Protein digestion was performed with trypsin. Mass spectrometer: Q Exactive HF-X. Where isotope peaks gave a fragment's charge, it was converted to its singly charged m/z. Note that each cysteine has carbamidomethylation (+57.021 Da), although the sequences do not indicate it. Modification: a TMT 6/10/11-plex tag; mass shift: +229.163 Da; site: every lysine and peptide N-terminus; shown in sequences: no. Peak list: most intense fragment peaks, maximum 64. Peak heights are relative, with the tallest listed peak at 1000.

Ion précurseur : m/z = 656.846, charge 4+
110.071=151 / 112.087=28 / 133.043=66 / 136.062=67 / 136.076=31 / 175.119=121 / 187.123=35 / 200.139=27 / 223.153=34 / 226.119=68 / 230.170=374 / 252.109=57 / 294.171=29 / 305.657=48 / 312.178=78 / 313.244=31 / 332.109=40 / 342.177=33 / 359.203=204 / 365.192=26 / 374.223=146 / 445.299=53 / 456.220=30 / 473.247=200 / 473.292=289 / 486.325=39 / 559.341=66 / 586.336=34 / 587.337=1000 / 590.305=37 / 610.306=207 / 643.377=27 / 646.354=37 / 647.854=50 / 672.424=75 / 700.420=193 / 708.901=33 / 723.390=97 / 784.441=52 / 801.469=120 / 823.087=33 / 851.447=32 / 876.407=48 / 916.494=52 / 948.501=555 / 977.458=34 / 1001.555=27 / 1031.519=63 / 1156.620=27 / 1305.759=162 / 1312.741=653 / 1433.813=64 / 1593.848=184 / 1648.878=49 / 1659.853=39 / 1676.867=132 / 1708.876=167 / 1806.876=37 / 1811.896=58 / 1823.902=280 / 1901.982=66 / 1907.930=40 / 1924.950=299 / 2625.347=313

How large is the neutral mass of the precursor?
Result 2623.355 Da; calc: (m/z − 1.00728) × 4.

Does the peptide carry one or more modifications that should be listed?
None.

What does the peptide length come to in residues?
Residues: 19.

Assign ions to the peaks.
b4 587.337 | y8 948.501 | intact tag 230.170 | y14 1924.950 | b3 473.292 | y13 1823.902 | y5 610.306 | y3 359.203 | y4 473.247 | b5 700.420 | y11 1593.848 | y12 1708.876 | y9 1305.759 | imm. H 110.071 | b2 374.223 | b11 1676.867 | y1 175.119 | b6 801.469 | y6 723.390 | a5 672.424 | internal-PQ 226.119 | imm. C(cam) 133.043 | b13 1901.982 | a4 559.341 | y10 1433.813 | b8 1031.519 | internal-HN 252.109 | a3 445.299 | b6-17 784.441 | b7 916.494 | a11 1648.878 | y5^2+ 305.657 | y14-17 1907.930 | internal-TDD 332.109 | b11-17 1659.853 | internal-QK 486.325 | y13-17 1806.876 | internal-CQK 646.354 | internal-PQLHN 590.305 | y10-17^2+ 708.901 | y3-17 342.177 | y7 851.447 | y4-17 456.220 | imm. R-17 112.087 | internal-LHN 365.192

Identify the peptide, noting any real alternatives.
1) GSVNITDDCQKPQLHNPSR (very high, 99%)